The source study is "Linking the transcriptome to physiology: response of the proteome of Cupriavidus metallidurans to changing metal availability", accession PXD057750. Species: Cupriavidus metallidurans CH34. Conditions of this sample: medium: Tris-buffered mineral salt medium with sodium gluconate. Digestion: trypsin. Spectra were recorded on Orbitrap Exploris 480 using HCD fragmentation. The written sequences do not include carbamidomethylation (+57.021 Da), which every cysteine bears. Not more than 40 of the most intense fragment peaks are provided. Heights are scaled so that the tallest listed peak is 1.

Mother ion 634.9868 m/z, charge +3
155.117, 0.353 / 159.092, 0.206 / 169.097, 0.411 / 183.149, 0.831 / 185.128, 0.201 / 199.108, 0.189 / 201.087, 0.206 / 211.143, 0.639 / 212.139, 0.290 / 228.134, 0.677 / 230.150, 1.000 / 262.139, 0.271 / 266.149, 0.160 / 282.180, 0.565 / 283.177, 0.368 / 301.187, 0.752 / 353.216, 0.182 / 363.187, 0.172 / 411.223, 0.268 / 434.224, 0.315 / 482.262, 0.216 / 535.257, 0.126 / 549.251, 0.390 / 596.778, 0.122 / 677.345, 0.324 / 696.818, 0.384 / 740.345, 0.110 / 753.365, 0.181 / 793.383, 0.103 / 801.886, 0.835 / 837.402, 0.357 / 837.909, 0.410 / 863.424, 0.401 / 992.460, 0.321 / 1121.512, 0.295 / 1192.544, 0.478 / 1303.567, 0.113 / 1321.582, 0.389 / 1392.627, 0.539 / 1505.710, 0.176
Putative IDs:
1) TKAPLAEAEEWKDATDK | secure, 99%
Elemental formula: C83H131N21O30
Calculated mass: 1901.9371 Da
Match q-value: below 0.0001
Source protein: Ferredoxin (fdxA, Q1LKJ8)
Residues: 85-101
Annotated peaks:
155.117, 0.353 <unassigned> / 159.092, 0.206 <imm(W)> / 169.097, 0.411 <int AP> / 183.149, 0.831 <int PL-CO> / 185.128, 0.201 <int LA> / 199.108, 0.189 <unassigned> / 201.087, 0.206 <int AE> / 211.143, 0.639 <int PL> / 212.139, 0.290 <b2-H2O> / 228.134, 0.677 <unassigned> / 230.150, 1.000 <b2> / 262.139, 0.271 <y2> / 266.149, 0.160 <unassigned> / 282.180, 0.565 <int APL> / 283.177, 0.368 <b3-H2O> / 301.187, 0.752 <b3> / 353.216, 0.182 <int APLA> / 363.187, 0.172 <y3> / 411.223, 0.268 <int PLAE> / 434.224, 0.315 <y4> / 482.262, 0.216 <int PLAEA> / 535.257, 0.126 <unassigned> / 549.251, 0.390 <y5> / 596.778, 0.122 <y10^2+> / 677.345, 0.324 <y6> / 696.818, 0.384 <y12^2+> / 740.345, 0.110 <unassigned> / 753.365, 0.181 <y13^2+> / 793.383, 0.103 <unassigned> / 801.886, 0.835 <y14^2+> / 837.402, 0.357 <y15^2+> / 837.909, 0.410 <y15^2+ iso1> / 863.424, 0.401 <y7> / 992.460, 0.321 <y8> / 1121.512, 0.295 <y9> / 1192.544, 0.478 <y10> / 1303.567, 0.113 <y11-H2O> / 1321.582, 0.389 <y11> / 1392.627, 0.539 <y12> / 1505.710, 0.176 <y13>